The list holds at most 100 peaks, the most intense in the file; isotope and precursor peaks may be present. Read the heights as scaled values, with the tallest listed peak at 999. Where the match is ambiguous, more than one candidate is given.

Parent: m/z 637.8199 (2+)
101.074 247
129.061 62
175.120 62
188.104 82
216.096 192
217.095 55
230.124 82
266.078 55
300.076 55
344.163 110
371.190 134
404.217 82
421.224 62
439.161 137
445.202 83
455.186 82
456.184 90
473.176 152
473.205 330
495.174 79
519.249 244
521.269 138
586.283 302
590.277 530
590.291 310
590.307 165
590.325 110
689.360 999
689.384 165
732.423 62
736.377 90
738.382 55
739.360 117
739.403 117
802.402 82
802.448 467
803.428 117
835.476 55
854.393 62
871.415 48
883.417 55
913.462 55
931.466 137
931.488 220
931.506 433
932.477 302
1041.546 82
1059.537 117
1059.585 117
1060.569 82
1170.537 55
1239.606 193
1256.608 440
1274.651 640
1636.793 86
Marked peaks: y6 (689.360), prec (1274.651), y7 (802.448), b4 (473.205), y5 (590.291), b5 (586.283), imm. Q (101.074), y4 (519.249), y8 (931.488), b2 (216.096), y9-H2O 2+ (521.269), int QEI (371.190), b7-NH3 (739.360), y9 (1059.537), b3 (344.163), b4-NH3 (456.184), a4 (445.202), a2 (188.104), y3 (404.217), b4-H2O (455.186), y9-H2O (1041.546), y1 (175.120), b8-NH3 (854.393), b2 M+1 (217.095), b7-H2O (738.382), y8-H2O (913.462), b8 (871.415)
Plausible peptides:
- NTQEIVADQTR [0.99]
PTMs: none
Elemental formula: C51H87N17O21
Matched intensity: 57%
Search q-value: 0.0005
Neutral mass: 1273.625 Da

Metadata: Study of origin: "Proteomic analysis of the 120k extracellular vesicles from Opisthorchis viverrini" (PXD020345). Taxon: Opisthorchis viverrini. The study characterises the proteome of purified 120k extracellular vesicles secreted by adult Opisthorchis viverrini liver flukes. The vesicles were split by sequential extraction into surface peptides released by trypsin shaving, intravesicular cargo proteins and membrane proteins. Cargo and membrane proteins were each run on a gel and cut into five slices. Sample details: material: 120k extracellular vesicles from adult worm excretory/secretory products; medium: RPMI 1640 with 1% glucose; extract: intravesicular cargo proteins (sonication release); fraction: gel slice 3. Digestion of the proteins employed trypsin. Instrument | TripleTOF 6600.